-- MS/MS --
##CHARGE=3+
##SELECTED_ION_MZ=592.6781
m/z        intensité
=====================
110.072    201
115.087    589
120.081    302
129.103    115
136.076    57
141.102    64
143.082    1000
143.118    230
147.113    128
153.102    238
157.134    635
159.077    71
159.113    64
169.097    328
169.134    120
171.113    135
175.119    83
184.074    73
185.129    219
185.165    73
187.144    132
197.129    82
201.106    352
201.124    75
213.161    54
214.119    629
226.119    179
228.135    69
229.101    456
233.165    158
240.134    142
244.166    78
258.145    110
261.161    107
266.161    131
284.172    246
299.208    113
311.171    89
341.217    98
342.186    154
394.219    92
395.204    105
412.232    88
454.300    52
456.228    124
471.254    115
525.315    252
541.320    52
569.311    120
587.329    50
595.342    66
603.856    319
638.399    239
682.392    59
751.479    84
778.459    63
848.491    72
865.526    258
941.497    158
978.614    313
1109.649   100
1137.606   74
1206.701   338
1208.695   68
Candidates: {"AAAIGSVPMINLLLQHK": "near certain"}
Elemental formula: C80H138N22O21S; Error: -0.2 ppm; Matched intensity: 75%; Bonds covered: 13 of 16
Identified fragments: 110.072 (imm. H), 115.087 (a2), 129.103 (y1-H2O), 143.082 (b2), 143.118 (internal-IG-CO), 147.113 (y1), 157.134 (internal-AI-CO), 169.134 (internal-VP-CO), 171.113 (internal-IG), 185.129 (internal-AI), 197.129 (internal-VP), 201.106 (internal-PM-CO), 214.119 (b3), 228.135 (internal-IN), 229.101 (internal-PM), 240.134 (internal-IGS-H2O), 258.145 (internal-IGS), 266.161 (y2-H2O), 284.172 (y2), 341.217 (internal-INL), 342.186 (internal-PMI), 394.219 (y3-H2O), 395.204 (y3-NH3), 412.232 (y3), 454.300 (internal-INLL), 456.228 (internal-PMIN), 471.254 (b6), 525.315 (y4), 569.311 (internal-PMINL), 595.342 (y10-NH3^2), 603.856 (y10^2), 638.399 (y5), 682.392 (internal-PMINLL), 751.479 (y6), 865.526 (y7), 978.614 (y8), 1109.649 (y9), 1206.701 (y10)

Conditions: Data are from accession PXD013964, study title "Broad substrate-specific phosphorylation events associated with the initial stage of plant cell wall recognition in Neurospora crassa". The origin of the sample is Neurospora crassa. Recorded for this sample: strain: FGSC 2489; genotype: wild type; medium: Vogel's salts, pre-grown on 2% sucrose; treatment: D-galacturonic acid + L-rhamnose; dose: 1 mM each; time: 2 minute. Digestion of the proteins employed trypsin. Instrument = Q Exactive.